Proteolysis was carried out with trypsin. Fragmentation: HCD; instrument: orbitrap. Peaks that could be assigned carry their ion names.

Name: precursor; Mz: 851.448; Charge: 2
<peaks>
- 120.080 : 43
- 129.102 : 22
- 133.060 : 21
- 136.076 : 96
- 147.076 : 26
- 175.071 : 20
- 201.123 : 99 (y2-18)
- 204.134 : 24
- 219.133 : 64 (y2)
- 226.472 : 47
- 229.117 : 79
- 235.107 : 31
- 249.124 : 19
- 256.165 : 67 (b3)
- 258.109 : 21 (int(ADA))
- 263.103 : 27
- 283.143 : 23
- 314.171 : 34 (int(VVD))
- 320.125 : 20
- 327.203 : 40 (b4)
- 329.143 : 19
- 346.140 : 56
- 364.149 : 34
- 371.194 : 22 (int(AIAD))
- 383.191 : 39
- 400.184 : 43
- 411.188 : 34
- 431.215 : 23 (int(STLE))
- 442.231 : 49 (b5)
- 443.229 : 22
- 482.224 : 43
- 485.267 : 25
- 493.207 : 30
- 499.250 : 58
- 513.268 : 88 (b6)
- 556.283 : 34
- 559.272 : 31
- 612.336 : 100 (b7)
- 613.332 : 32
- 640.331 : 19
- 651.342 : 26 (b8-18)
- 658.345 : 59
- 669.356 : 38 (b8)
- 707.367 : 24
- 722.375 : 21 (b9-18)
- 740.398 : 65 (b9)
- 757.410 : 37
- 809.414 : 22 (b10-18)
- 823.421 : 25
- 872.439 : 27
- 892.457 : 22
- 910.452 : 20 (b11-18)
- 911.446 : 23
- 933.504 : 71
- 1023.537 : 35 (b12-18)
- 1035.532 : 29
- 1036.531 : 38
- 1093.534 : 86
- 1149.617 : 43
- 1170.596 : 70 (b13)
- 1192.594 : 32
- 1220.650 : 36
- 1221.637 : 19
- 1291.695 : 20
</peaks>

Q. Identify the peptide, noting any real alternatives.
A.
  AAIADAVGASTLEVVDLS [0.99]

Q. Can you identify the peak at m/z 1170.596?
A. The peak at m/z 1170.596 comes from b13, that is, the first 13 residues (AAIADAVGASTLE), charge 1+.

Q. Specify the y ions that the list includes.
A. y2.

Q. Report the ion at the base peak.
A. The signal at m/z 612.336 corresponds to b7, namely the first 7 residues (AAIADAV), charge 1+.